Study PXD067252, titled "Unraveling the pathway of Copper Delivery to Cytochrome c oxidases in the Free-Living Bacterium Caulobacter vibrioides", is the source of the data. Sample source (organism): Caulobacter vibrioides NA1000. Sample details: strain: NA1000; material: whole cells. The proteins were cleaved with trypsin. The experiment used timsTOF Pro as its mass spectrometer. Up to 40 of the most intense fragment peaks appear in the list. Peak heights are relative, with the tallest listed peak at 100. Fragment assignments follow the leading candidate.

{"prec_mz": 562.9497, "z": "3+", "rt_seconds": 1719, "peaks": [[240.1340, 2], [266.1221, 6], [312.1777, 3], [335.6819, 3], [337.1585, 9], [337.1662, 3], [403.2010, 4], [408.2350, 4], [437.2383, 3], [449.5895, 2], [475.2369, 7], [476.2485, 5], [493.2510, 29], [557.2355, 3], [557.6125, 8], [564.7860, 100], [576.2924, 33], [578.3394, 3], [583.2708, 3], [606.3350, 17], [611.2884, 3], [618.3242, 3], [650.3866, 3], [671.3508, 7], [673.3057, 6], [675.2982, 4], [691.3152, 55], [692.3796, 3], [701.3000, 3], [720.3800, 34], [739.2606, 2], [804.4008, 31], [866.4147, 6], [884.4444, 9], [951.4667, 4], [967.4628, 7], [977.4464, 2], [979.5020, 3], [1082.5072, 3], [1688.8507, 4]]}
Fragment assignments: y2 312.1777, y3 475.2369, y4 576.2924, y5 691.3152, y6 804.4008, y7 967.4628, b2 266.1221, b3 337.1585, b5 493.2510, b6 606.3350, b7 720.3800, y5-H2O 673.3057, b8-NH3 866.4147, b9-NH3 979.5020, a6 578.3394, a7 692.3796
Proposed peptide: HQAVGLNYIDTYHR
P(correct): 99%
Modified residues: none
Formula: C75H111N23O22
Theoretical neutral mass: 1685.8274 Da
Explained intensity: 58%
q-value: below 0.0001
Taxon: Caulobacter vibrioides